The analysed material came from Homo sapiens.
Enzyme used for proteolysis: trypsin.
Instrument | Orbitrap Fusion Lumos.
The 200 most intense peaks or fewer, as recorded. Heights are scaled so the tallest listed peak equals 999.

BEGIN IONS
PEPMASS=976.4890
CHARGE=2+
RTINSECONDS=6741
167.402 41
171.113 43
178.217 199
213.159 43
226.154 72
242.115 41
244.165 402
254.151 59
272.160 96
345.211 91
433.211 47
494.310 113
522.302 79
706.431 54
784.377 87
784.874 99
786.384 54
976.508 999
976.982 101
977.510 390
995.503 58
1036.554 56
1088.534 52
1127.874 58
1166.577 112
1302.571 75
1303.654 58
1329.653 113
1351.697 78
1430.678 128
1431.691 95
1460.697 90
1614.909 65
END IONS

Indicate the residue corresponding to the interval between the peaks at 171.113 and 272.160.
They sit 101.047 apart, and that matches threonine (T) (residue mass 101.048).

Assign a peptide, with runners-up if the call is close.
GLTLHGATNGLMYMFTPK
Assignment confidence: confident

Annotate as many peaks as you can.
244.165 y2; 345.211 y3; 786.384 y6; 1430.678 y13; 784.377 y14^2; 171.113 b2; 272.160 b3; 522.302 b5; 1329.653 b13; 1460.697 b14; 226.154 y2-H2O; 254.151 b3-H2O; 494.310 a5; 784.874 y14^2 13C; 1431.691 y13 13C

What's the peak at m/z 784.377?
The ion y14^2 gives the peak at m/z 784.377; it corresponds to the last 14 residues (HGATNGLMYMFTPK), charge 2+.

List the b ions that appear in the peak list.
b2, b3, b5, b13 and b14.

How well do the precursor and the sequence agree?
The calculated m/z equals 976.4921; accordingly, the error equals -3.1 ppm.